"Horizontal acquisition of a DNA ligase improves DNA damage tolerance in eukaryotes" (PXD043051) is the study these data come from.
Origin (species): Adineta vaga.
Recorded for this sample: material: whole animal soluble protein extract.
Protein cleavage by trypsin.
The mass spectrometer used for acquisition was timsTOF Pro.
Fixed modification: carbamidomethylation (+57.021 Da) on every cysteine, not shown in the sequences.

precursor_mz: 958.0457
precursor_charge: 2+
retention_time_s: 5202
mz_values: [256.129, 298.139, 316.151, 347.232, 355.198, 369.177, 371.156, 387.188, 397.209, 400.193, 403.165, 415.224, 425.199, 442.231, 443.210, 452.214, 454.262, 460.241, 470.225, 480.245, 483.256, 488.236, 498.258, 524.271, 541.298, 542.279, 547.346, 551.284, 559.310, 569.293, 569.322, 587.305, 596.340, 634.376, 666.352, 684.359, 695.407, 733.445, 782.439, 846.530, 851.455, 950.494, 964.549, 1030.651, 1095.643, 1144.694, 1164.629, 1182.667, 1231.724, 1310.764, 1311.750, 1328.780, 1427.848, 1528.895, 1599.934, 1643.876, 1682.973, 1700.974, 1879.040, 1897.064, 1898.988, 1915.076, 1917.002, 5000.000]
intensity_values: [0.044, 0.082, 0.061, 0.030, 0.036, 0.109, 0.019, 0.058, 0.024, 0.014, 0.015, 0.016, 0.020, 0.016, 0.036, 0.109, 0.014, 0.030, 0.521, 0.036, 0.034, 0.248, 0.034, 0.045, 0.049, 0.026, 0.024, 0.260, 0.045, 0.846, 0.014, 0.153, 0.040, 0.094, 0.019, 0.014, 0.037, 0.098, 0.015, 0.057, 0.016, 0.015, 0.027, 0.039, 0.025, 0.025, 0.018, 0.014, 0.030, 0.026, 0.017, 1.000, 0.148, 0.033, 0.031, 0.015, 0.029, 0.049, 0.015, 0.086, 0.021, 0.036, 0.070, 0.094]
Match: DVTATVPSNALIVSSILSK
Estimated confidence: near certain, 99%
Other candidates: -
Elemental formula: C84H147N21O29 | Calculated mass: 1914.0674 Da | Precursor mass error: +5.0 ppm | Observed mass: 1914.077 Da | Residues whose order the peaks leave open: D1-V2, A10-L11, S15-I16, L17-K19
Fragment ions:
ion	m/z
b3-H2O	298.139
b3	316.151
y3	347.232
b4-H2O	369.177
b4	387.188
a5	460.241
b5-H2O	470.225
int. PSNAL	483.256
b5	488.236
y5	547.346
a6	559.310
b6-H2O	569.293
b6	587.305
int. PSNALI	596.340
y6	634.376
b7-H2O	666.352
b7	684.359
y7	733.445
y8	846.530
y10	1030.651
y11	1144.694
b12-H2O	1164.629
y12	1231.724
y13-H2O	1310.764
y13-NH3	1311.750
y13	1328.780
y14	1427.848
y15	1528.895
y16	1599.934
y17-H2O	1682.973
y17	1700.974
p	1915.076